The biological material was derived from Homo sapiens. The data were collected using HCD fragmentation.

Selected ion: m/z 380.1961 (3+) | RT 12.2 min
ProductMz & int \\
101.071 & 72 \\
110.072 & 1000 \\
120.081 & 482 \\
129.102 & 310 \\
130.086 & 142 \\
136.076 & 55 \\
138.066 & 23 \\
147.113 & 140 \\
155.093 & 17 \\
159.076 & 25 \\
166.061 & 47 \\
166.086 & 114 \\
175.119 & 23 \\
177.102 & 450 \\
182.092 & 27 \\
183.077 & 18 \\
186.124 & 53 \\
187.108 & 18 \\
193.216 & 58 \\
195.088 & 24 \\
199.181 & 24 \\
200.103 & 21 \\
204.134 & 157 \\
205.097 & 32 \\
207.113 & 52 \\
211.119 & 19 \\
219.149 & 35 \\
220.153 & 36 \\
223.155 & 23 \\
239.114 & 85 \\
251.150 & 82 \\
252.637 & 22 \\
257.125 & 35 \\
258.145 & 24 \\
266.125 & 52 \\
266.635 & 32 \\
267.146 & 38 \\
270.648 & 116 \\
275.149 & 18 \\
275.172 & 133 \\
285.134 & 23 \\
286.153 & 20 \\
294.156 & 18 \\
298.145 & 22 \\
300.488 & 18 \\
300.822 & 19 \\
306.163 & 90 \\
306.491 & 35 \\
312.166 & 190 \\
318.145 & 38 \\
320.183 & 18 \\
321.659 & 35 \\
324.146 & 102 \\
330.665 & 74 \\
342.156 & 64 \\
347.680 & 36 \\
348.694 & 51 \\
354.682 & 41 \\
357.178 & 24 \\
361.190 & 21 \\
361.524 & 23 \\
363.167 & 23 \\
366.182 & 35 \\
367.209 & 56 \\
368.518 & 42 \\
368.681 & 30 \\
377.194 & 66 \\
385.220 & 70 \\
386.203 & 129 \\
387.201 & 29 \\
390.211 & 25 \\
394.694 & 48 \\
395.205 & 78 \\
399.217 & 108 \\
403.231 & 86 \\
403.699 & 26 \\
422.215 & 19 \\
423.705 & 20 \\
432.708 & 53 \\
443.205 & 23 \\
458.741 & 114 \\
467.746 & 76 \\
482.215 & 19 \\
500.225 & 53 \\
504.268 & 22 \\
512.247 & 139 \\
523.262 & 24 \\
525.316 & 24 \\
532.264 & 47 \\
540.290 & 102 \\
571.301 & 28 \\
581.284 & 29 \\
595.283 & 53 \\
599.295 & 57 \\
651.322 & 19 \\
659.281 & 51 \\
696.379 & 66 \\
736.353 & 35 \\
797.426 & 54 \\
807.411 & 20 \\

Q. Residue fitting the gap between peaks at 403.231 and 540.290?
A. Peak-to-peak difference 137.059; matches histidine (H), residue mass 137.059.

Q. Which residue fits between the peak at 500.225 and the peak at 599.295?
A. The observed gap, 99.070, agrees with the residue mass of valine (V), 99.068.

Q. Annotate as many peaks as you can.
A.
y1 +K: 147.113
y2 +G: 204.134
y3 +A: 275.172
y4 +Q: 403.231
y5 +H: 540.290
y5^2+: 270.648
y6^2+ +V: 320.183
y7 +G: 696.379
y7^2+: 348.694
y8 +T: 797.426
y8^2+: 399.217
y9^2+ +H: 467.746
y9^3+: 312.166
y10^3+ +F: 361.190
b2 +GF: 205.097
b3 +H: 342.156
b4 +T: 443.205
b5 +G: 500.225
b6 +V: 599.295
b7 +H: 736.353
b7^2+: 368.681
b8^2+ +Q: 432.708
y1-18: 129.102
y1-17: 130.086
y2-18: 186.124
y2-17: 187.108
y3-17: 258.145
y4-18: 385.220
y4-17: 386.203
y5-17: 523.262
y8-18^2+: 390.211
y9-18^2+: 458.741
b3-18: 324.146
b5-18: 482.215
b6-18: 581.284
b8-18^2+: 423.705
a2: 177.102
a6: 571.301
int(TG): 159.076
int(QA): 200.103
int(HT-28): 211.119
int(HT): 239.114
int(QAG): 257.125
int(HQ): 266.125
int(FH): 285.134
int(GVH): 294.156
int(HTGV): 395.205
int(GVHQ): 422.215
imm. Q: 101.071
imm. H: 110.072
imm. F: 120.081
y10^3+ iso1: 361.524

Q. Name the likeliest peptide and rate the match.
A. GFHTGVHQAGK
Posterior probability: 0.99